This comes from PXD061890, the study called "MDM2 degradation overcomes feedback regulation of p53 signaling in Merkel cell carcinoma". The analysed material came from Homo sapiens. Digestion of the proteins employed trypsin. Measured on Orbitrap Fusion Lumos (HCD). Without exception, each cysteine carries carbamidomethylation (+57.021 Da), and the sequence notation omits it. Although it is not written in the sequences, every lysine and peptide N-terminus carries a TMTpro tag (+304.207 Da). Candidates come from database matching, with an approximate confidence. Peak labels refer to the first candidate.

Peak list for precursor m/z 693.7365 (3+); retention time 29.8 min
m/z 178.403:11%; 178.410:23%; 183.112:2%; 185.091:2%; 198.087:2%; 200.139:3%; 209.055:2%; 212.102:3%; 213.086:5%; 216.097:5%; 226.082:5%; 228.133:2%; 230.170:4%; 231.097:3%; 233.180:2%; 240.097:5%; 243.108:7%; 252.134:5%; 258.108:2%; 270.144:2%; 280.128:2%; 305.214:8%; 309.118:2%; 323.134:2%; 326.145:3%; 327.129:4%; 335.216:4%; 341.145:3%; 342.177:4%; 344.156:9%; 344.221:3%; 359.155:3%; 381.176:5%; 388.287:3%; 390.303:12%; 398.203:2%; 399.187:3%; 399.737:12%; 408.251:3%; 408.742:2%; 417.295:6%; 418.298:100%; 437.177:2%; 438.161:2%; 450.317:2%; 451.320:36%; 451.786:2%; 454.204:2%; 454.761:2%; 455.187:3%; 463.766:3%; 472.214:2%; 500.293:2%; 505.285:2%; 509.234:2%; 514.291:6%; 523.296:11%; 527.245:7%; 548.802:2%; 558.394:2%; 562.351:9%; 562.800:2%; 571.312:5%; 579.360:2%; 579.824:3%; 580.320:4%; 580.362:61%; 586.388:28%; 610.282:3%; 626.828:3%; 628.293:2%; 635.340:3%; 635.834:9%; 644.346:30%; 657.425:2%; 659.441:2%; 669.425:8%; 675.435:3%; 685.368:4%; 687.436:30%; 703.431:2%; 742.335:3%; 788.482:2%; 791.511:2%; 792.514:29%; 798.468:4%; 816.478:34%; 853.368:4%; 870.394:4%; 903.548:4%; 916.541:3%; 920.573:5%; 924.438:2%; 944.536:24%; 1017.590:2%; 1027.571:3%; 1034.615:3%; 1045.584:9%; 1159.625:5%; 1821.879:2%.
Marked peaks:
418.30: b(1)
580.36: y(2)
451.32: y(1)
816.48: b(5)
687.44: b(4)
792.51: y(4)
586.39: b(3)
944.54: b(6)
390.30: a(1)
344.16: int QTN
1045.58: b(7)
562.35: y(2)-18
669.43: b(4)-18
305.21: intact tag
243.11: int NQ
527.25: int PATEQ
252.13: int PAT-18
240.10: int EQ-18
920.57: y(5)
1159.63: b(8)
213.09: int TE-18
216.10: int TN
903.55: y(5)-17
342.18: int NQV
798.47: b(5)-18
1034.62: y(6)
916.54: a(6)
326.15: int QTN-18
359.16: int TEQ
399.19: int PATE
200.14: int QV-28
1027.57: b(7)-18
341.15: int TEQ-18
231.10: int TE
675.44: y(3)-18
1017.59: y(6)-17
788.48: a(5)
472.21: int QTNQ
558.39: a(3)
628.29: int PATEQT
270.14: int PAT
451.79: y(5)-18^2+
198.09: int TN-18
258.11: int EQ
228.13: int QV
659.44: a(4)
Match: IPATEQTNQVIEK, probability 99%
Chemical formula: C79[13C]14H157N19[15N]4O29 | Cleavages seen: 10 of 12 | Protein match: Endoplasmic reticulum junction formation protein lunapark (LNPK, Q9C0E8) | Position in protein: 370-382 | Residues whose order the peaks leave open: P2-A3, V10-I11